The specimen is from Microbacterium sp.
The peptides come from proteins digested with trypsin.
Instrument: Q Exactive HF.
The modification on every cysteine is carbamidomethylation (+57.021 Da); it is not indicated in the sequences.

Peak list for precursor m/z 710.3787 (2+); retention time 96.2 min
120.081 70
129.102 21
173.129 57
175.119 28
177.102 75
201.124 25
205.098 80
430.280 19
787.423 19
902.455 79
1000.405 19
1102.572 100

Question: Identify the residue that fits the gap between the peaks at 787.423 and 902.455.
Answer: The observed gap, 115.032, agrees with the residue mass of aspartate (D), 115.027.

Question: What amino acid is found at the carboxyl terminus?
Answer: R, that is, arginine.

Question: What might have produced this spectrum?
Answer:
#1 GFLSLDDEIAAIR	very strong

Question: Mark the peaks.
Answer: 120.081 Imm-F, 173.129 int(LS-CO), 175.119 y1, 177.102 a2, 201.124 int(LS), 205.098 b2, 430.280 y4, 787.423 y7, 902.455 y8, 1102.572 y10

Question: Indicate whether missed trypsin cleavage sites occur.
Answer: The peptide contains none.